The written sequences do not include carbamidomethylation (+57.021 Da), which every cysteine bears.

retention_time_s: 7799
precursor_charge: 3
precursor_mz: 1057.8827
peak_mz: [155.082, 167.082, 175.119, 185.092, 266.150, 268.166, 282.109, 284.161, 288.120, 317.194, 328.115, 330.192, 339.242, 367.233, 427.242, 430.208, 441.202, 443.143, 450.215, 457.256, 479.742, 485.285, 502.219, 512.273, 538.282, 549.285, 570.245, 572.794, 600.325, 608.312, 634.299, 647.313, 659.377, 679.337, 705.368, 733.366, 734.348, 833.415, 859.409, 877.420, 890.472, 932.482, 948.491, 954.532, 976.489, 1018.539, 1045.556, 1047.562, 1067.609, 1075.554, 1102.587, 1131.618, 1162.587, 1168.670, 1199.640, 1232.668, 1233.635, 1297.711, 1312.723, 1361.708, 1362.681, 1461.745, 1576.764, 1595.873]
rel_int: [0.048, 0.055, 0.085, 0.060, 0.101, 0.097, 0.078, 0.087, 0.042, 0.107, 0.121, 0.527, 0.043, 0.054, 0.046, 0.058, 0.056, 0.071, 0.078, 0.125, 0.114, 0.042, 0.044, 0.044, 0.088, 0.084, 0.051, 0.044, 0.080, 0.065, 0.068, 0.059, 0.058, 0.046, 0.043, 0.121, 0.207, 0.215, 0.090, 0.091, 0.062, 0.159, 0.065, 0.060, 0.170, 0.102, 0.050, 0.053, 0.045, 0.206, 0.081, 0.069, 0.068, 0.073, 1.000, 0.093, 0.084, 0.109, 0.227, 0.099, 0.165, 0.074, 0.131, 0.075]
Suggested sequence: RGDSAFVGSVVSAEVDPSVLPGLVVSSQDAAR
Reliability: 99%
Chemical formula: C136H223N39O48; Monoisotopic mass: 3170.6208 Da; Mass error: +1.7 ppm; Share of listed intensity explained: 70%; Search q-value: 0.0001; Protein: Conserved protein (Rv2314c, P71898); Position in protein: 62-93; Protein's organism: Mycobacterium tuberculosis
Interpreted peaks: y1 +R (175.119); y3 +AA (317.194); y6 +SQD (647.313); y7 +S (734.348); y8 +V (833.415); y9 +V (932.482); y10 +L (1045.556); y11 +G (1102.587); y12 +P (1199.640); y12^2 (600.325); y13 +L (1312.723); y16 +PSV (1595.873); b6 (634.299); b7 +V (733.366); b9 +GS (877.420); b10 +V (976.489); b11 +V (1075.554); b11^2 (538.282); b12 +S (1162.587); b13 +A (1233.635); b14 +E (1362.681); b15 +V (1461.745); b16 +D (1576.764); b9-H2O (859.409); b9-H2O^2 (430.208); b10-H2O^2 (479.742); b12-H2O^2 (572.794); b13-H2O^2 (608.312); b28-H2O^2 (1361.708); a7 (705.368); a10 (948.491); a11 (1047.562); internal PG (155.082); internal PS-H2O (167.082); internal PS (185.092); internal PSV-H2O (266.150); internal LPG (268.166); internal PSV (284.161); internal SAE (288.120); internal VLPG (367.233); internal EVDP (441.202)

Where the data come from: organism=Mycobacterium tuberculosis H37Rv. Digested with trypsin. Run on Orbitrap Eclipse.